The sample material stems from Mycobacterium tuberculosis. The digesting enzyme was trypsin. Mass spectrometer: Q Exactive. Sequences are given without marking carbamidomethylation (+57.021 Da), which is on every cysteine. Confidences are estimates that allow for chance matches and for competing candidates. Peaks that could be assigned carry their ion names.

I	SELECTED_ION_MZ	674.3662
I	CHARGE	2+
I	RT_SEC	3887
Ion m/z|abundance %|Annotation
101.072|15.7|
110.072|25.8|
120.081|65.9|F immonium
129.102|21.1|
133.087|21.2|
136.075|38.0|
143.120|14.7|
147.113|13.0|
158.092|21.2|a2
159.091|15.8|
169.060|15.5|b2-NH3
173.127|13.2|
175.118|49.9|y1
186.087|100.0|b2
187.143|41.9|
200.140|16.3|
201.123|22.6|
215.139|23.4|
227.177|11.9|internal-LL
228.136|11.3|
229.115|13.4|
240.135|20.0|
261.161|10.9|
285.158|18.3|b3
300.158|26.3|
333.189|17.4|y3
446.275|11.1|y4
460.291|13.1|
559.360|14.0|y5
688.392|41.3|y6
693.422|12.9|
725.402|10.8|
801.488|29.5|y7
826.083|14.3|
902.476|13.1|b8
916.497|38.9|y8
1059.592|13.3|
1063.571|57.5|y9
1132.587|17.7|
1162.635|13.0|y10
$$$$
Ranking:
  ANVFDIELLASR (99%)
PTMs: none
Elemental formula: C60H98N16O19
Theoretical neutral mass: 1346.7194 Da
Error: -1.2 ppm
Intensity explained: 54%
Backbone bonds with an ion: 9 of 11
Taxon: Mycobacterium tuberculosis
Measured neutral mass: 1346.718 Da